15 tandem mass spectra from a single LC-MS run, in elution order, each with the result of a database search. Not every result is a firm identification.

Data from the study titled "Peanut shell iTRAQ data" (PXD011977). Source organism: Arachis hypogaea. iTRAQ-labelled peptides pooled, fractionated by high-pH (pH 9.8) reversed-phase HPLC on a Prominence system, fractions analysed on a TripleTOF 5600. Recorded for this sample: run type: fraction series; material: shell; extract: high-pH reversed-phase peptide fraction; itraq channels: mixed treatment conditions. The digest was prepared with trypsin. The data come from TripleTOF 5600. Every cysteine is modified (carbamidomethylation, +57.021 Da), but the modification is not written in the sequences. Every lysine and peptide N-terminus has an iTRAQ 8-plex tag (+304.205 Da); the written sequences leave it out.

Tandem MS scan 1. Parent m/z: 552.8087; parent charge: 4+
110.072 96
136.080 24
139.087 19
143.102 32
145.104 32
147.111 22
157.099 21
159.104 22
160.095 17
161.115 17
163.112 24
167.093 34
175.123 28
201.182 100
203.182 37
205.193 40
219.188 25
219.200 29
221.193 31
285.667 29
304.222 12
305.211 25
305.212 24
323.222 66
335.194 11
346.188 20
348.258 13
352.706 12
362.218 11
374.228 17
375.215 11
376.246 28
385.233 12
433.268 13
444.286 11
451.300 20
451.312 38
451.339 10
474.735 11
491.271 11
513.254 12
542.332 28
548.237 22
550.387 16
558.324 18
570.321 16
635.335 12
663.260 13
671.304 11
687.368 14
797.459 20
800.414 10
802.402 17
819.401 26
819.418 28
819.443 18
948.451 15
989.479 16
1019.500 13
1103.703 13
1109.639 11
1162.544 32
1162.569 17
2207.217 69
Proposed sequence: RNEDEVDYKK, very likely, 90%
Bonds covered: 5 of 9
Neutral mass: 2207.206 Da
Fragment assignments: {"305.211": "cleaved tag", "352.706": "b3 2+", "451.312": "y1", "474.735": "b5 2+", "558.324": "b2-NH3", "687.368": "b3-NH3", "802.402": "b4-NH3", "819.418": "b4", "948.451": "b5", "1162.569": "b7"}

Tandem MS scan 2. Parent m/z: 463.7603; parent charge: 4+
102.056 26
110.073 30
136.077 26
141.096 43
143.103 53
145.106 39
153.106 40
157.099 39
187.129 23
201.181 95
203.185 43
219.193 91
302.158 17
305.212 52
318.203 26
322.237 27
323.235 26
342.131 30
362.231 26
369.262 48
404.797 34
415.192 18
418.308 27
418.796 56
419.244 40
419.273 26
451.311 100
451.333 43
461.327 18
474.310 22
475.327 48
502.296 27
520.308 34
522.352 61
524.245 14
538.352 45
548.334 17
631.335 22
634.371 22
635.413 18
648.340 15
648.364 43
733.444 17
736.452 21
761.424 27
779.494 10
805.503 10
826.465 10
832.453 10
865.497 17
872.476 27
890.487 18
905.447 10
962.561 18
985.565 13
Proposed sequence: NTAGIEPEDVAK, near certain, 99%
Bonds covered: 7 of 11
Neutral mass: 1851.012 Da
Fragment assignments: {"102.056": "immonium E", "305.212": "cleaved tag", "342.131": "int. PED", "451.311": "y1", "502.296": "b2-H2O", "520.308": "b2", "522.352": "y2", "631.335": "b4-NH3", "648.364": "b4", "736.452": "y4", "865.497": "y5", "872.476": "b6-H2O", "890.487": "b6", "962.561": "y6"}

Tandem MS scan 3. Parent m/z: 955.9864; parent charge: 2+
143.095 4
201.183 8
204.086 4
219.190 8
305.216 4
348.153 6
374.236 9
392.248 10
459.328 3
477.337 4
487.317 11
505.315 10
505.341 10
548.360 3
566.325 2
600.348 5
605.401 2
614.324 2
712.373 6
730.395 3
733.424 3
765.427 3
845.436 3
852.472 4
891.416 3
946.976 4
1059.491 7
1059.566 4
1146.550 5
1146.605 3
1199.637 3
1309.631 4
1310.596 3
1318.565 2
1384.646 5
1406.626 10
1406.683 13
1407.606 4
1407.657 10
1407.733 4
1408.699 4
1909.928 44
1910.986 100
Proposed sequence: SLPYSPYSPQSQPR, very likely, 90%
Bonds covered: 4 of 13
Neutral mass: 1909.958 Da
Fragment assignments: {"305.216": "cleaved tag", "392.248": "b1", "477.337": "a2", "487.317": "b2-H2O", "712.373": "y6", "1199.637": "b8", "1309.631": "y11", "1406.683": "y12", "1407.733": "b10-NH3"}

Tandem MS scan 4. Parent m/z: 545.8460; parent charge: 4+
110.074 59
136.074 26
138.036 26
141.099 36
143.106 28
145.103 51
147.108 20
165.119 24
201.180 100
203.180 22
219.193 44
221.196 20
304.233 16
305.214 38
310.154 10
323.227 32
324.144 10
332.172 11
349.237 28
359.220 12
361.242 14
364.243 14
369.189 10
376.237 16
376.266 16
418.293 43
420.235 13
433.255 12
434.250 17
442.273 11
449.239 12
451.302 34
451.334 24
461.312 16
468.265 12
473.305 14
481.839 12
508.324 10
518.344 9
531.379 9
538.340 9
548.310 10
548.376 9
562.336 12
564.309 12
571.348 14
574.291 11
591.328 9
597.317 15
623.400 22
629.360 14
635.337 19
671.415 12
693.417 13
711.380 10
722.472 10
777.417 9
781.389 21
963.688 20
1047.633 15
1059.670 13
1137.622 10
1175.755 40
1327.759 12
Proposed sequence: LLKPDPSVVATK, very likely, 90%
Bonds covered: 6 of 11
Neutral mass: 2179.355 Da
Fragment assignments: {"305.214": "cleaved tag", "418.293": "b1", "531.379": "b2", "623.400": "y3", "671.415": "b7-H2O 2+", "722.472": "y4", "963.688": "b3", "1175.755": "b5"}

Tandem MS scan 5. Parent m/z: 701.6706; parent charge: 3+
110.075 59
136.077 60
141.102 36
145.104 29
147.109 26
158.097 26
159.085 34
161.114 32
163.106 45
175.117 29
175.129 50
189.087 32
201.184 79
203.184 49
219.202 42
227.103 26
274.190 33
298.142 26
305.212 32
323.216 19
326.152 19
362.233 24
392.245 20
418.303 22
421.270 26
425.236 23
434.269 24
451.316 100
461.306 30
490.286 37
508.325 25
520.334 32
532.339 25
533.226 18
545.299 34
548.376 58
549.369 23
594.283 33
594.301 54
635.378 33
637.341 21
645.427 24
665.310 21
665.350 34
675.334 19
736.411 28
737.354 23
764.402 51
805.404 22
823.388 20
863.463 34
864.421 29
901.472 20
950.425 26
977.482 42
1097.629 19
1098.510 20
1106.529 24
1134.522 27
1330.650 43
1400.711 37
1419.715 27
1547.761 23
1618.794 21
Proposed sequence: SSDAASSSENVEDVFVR, near certain, 99%
Bonds covered: 9 of 16
Neutral mass: 2101.990 Da
Fragment assignments: {"175.117": "y1", "274.190": "y2", "305.212": "cleaved tag", "392.245": "b1", "520.334": "y4", "594.301": "b3", "665.350": "b4", "764.402": "y6", "805.404": "b6-H2O", "863.463": "y7", "1106.529": "y9"}

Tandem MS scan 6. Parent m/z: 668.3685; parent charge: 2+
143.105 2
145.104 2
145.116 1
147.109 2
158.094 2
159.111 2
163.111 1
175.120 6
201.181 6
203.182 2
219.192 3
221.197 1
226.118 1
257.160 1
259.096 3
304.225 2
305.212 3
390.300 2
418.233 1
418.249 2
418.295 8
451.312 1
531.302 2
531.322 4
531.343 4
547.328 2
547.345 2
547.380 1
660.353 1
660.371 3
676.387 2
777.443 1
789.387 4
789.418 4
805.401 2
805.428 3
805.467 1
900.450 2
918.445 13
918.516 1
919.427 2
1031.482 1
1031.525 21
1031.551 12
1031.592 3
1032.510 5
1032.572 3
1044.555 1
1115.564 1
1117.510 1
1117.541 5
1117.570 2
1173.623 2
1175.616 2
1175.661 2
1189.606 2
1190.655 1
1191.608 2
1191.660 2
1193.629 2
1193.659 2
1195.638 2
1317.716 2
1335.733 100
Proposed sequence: IEEELGSVR, near certain, 99%
Bonds covered: 6 of 8
Neutral mass: 1334.722 Da
Fragment assignments: {"158.094": "y1-NH3", "175.120": "y1", "257.160": "y2-NH3", "305.212": "cleaved tag", "390.300": "a1", "418.233": "y4", "418.295": "b1", "531.322": "y5", "547.345": "b2", "660.371": "y6", "676.387": "b3", "789.418": "y7", "805.428": "b4", "900.450": "y8-H2O", "918.445": "y8", "918.516": "b5", "1044.555": "b7-H2O"}

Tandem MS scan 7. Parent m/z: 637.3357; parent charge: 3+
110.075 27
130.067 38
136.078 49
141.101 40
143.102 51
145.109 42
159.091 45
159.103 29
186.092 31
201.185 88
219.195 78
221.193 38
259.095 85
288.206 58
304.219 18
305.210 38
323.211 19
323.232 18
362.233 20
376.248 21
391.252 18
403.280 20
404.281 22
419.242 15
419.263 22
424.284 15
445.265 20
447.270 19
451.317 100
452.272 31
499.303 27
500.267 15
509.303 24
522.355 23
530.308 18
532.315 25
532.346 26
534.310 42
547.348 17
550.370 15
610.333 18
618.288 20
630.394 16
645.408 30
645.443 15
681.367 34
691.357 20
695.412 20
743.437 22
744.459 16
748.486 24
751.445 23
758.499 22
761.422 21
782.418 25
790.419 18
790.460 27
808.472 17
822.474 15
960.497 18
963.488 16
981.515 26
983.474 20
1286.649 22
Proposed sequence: unassigned
Neutral mass: 1908.985 Da

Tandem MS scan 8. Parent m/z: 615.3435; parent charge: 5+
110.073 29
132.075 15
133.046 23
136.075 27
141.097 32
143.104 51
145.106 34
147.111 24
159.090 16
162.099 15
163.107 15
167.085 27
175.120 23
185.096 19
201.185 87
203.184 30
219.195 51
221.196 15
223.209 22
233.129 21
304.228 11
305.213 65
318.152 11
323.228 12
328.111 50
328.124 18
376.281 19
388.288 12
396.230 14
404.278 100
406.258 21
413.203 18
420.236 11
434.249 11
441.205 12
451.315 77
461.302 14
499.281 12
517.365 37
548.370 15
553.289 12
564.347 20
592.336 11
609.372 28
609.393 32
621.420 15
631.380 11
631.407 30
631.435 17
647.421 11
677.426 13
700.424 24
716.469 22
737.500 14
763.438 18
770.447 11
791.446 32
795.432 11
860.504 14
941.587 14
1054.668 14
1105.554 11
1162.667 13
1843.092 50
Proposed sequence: VLNCPYGSPSVKPDDLLSAK, very likely, 90%
Bonds covered: 7 of 19
Neutral mass: 3071.681 Da
Fragment assignments: {"136.075": "immonium Y", "305.213": "cleaved tag", "328.111": "int. PDD", "376.281": "a1", "404.278": "b1", "451.315": "y1", "517.365": "b2", "609.393": "y3", "631.407": "b3", "763.438": "a4", "791.446": "b4", "1162.667": "y8"}

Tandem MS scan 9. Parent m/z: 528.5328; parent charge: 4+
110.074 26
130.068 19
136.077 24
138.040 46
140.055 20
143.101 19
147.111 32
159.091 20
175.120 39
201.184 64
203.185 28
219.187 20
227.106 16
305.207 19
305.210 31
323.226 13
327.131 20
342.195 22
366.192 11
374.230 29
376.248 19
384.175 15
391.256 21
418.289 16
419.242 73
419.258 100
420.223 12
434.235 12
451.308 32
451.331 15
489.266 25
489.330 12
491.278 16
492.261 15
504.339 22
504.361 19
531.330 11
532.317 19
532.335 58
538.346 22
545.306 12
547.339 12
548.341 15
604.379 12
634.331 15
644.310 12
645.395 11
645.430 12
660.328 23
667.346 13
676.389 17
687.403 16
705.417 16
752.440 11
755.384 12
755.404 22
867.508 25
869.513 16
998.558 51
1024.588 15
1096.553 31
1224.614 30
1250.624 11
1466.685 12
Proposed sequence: IWTVHPDNIADQLER, very likely, 90%
Bonds covered: 8 of 14
Taxon: Arachis hypogaea
Neutral mass: 2110.102 Da
Fragment assignments: {"110.074": "immonium H", "159.091": "immonium W", "175.120": "y1", "305.210": "cleaved tag", "366.192": "y6 2+", "418.289": "b1", "545.306": "y4", "604.379": "b2", "634.331": "b8 2+", "660.328": "y5", "687.403": "b3-H2O", "705.417": "b3", "1250.624": "b8-NH3"}

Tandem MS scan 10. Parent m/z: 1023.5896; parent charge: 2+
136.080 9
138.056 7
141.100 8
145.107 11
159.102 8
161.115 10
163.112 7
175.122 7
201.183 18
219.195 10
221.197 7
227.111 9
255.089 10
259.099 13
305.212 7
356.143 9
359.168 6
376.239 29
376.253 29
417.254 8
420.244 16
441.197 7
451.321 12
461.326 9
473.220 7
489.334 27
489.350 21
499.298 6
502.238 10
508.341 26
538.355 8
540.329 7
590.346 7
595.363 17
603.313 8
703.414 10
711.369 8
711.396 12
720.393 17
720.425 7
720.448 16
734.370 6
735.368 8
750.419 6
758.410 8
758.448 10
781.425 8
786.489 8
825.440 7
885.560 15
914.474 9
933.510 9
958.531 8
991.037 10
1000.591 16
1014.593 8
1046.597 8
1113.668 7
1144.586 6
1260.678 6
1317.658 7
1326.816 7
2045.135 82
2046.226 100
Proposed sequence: ALPSLVDINVPDGK, near certain, 99%
Bonds covered: 9 of 13
Neutral mass: 2045.165 Da
Fragment assignments: {"305.212": "cleaved tag", "376.253": "b1", "451.321": "y1", "489.334": "b2", "508.341": "y2", "720.425": "y4", "786.489": "b5", "885.560": "b6", "1000.591": "b7", "1014.593": "parent-H2O 2+", "1046.597": "y7", "1113.668": "b8", "1326.816": "b10"}

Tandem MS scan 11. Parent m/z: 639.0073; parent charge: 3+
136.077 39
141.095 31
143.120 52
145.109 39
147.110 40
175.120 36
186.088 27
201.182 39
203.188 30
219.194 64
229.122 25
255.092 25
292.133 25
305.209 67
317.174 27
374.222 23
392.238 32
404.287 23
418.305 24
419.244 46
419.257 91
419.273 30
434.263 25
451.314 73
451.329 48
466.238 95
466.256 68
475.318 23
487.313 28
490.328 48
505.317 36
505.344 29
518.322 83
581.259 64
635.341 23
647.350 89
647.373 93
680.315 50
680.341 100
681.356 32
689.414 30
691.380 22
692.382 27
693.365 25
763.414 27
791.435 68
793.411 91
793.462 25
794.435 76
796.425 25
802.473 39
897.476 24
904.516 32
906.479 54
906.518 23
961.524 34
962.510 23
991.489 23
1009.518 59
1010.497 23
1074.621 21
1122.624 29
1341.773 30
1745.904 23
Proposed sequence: NVEFSQLIVDYQR, near certain, 99%
Bonds covered: 10 of 12
Neutral mass: 1914.000 Da
Fragment assignments: {"136.077": "immonium Y", "175.120": "y1", "419.257": "b1", "466.238": "y3", "490.328": "a2", "518.322": "b2", "581.259": "y4", "647.373": "b3", "680.341": "y5", "793.411": "y6", "794.435": "b4", "906.518": "y7", "1009.518": "b6", "1122.624": "b7"}

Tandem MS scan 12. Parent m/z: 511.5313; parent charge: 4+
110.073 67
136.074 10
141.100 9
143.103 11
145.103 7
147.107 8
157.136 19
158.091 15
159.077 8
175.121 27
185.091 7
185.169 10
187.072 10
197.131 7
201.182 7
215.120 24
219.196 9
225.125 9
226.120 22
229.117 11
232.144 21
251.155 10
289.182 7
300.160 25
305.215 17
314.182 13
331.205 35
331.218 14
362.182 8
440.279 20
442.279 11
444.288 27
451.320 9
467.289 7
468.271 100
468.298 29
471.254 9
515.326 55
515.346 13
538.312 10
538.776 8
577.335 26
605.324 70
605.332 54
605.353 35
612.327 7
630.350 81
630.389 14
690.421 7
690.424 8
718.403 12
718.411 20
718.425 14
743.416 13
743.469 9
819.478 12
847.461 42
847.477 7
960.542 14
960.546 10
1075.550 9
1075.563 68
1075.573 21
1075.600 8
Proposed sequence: YHLELDPQLDALVGR, near certain, 99%
Bonds covered: 12 of 14
Taxon: Arachis hypogaea
Neutral mass: 2042.096 Da
Fragment assignments: {"110.073": "immonium H", "136.074": "immonium Y", "158.091": "y1-NH3", "159.077": "int. DA-CO", "175.121": "y1", "187.072": "int. DA", "226.120": "int. PQ", "229.117": "int. LD", "232.144": "y2", "314.182": "y3-NH3", "331.205": "y3", "440.279": "a1", "444.288": "y4", "468.271": "b1", "515.326": "y5", "577.335": "a2", "605.332": "b2", "630.350": "y6", "690.424": "a3", "718.425": "b3", "847.461": "b4", "960.546": "b5", "1075.573": "b6"}

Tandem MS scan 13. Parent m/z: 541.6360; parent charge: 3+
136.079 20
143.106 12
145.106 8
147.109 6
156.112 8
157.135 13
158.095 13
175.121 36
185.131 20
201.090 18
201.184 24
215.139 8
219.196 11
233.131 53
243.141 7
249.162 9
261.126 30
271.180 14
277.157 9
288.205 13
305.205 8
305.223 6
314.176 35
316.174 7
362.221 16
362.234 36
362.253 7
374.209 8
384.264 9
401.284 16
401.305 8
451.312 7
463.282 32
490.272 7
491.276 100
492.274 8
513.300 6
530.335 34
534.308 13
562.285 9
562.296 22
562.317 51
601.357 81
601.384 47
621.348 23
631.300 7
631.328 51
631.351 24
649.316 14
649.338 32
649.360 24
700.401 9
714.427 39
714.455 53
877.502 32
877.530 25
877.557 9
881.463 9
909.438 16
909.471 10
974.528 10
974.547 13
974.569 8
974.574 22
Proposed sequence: GEASPYLAELLR, near certain, 99%
Bonds covered: 11 of 11
Neutral mass: 1621.886 Da
Fragment assignments: {"157.135": "int. LA-CO", "158.095": "y1-NH3", "175.121": "y1", "185.131": "int. LA", "201.090": "int. EA", "233.131": "int. PY-CO", "249.162": "int. YL-CO", "261.126": "int. PY", "271.180": "y2-NH3", "277.157": "int. YL", "288.205": "y2", "362.234": "b1", "374.209": "int. PYL", "384.264": "y3-NH3", "401.284": "y3", "463.282": "a2", "491.276": "b2", "513.300": "y4-NH3", "530.335": "y4", "562.317": "b3", "601.357": "y5", "631.328": "b4-H2O", "631.351": "y11 2+", "649.338": "b4", "714.455": "y6", "877.502": "y7", "909.471": "b6", "974.569": "y8"}

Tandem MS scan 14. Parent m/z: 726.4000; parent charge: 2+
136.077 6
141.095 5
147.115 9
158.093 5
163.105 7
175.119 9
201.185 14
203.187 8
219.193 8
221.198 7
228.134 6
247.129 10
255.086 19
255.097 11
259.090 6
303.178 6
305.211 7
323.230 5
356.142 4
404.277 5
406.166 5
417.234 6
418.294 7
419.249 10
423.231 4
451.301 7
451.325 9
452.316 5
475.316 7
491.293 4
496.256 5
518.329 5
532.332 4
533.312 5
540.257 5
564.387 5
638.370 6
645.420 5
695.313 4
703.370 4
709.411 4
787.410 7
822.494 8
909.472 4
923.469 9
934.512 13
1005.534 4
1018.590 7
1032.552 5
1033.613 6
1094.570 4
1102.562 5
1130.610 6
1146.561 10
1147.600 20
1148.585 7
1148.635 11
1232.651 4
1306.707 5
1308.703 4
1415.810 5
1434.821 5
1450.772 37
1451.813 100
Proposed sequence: NVFEEILQR, very likely, 90%
Bonds covered: 5 of 8
Taxon: Arachis hypogaea
Neutral mass: 1450.785 Da
Fragment assignments: {"158.093": "y1-NH3", "175.119": "y1", "303.178": "y2", "305.211": "cleaved tag", "419.249": "b1", "518.329": "b2", "923.469": "b5", "934.512": "y7", "1451.813": "parent"}

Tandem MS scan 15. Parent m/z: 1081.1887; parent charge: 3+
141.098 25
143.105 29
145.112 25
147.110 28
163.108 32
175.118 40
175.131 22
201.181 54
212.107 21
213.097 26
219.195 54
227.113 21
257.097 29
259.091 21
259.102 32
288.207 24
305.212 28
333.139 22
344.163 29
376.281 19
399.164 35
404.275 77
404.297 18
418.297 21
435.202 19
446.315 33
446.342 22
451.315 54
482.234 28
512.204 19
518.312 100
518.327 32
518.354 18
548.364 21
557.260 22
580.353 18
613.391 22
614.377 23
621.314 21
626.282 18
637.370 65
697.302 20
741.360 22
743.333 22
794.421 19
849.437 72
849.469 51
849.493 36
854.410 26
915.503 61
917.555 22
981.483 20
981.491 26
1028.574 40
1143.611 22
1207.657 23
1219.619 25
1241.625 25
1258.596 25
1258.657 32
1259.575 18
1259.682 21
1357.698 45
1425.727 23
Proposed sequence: VNPWNIDDVSEAMNSAITMPDGEK, very likely, 90%
Bonds covered: 11 of 23
Neutral mass: 3240.544 Da
Fragment assignments: {"305.212": "cleaved tag", "376.281": "a1", "404.275": "b1", "451.315": "y1", "482.234": "y6-NH3 2+", "518.327": "b2", "580.353": "y2", "637.370": "y3", "849.469": "y5", "915.503": "b5", "1028.574": "b6", "1143.611": "b7", "1241.625": "b8-NH3", "1258.657": "b8", "1357.698": "b9"}